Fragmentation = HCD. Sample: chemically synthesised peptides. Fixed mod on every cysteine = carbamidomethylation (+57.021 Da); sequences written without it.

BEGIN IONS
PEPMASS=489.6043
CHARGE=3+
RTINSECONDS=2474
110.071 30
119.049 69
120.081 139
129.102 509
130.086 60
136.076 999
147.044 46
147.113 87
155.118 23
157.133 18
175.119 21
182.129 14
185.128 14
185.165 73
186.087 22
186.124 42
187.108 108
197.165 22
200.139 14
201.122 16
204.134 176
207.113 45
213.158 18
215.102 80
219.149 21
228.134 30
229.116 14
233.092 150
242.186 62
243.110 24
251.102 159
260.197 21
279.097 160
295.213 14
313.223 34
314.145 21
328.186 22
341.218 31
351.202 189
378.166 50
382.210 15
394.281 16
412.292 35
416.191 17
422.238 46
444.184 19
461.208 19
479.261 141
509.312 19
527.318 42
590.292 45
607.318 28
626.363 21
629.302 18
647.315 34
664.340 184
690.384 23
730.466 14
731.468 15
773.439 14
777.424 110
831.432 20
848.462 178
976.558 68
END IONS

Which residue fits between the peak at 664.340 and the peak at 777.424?
Measured gap 113.084 versus residue mass 113.084: a match to leucine or isoleucine (L/I).

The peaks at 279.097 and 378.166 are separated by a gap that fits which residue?
The gap comes to 99.069. The residue that fits is valine (V), residue mass 99.068.

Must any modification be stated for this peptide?
No modification to report.

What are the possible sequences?
YDVIKAIGQGAFGK - almost certain, 99%

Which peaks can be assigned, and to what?
136.08  imm. Y
129.10  y1-18
351.20  y3
664.34  y7
848.46  y9
204.13  y2
279.10  b2
251.10  a2
479.26  y5
120.08  imm. F
777.42  y8
187.11  y2-17
147.11  y1
215.10  int. DV
185.17  int. VI-28
976.56  y10
242.19  int. IK
130.09  y1-17
378.17  b3
422.24  y4
590.29  y6-17
186.12  y2-18
412.29  int. VIKA
313.22  int. IKA
647.32  y7-17
607.32  y6
243.11  int. GQG
690.38  b6
186.09  int. GQ
328.19  int. DVI
314.15  int. GQGA
831.43  y9-17
157.13  int. AI-28
213.16  int. VI
200.14  int. KA
185.13  int. AI

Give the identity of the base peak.
mz=136.076; ion=imm. Y; description=the immonium ion of tyrosine

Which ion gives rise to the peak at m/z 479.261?
Assignment for m/z 479.261: y5, i.e. the last 5 residues (GAFGK), charge 1+.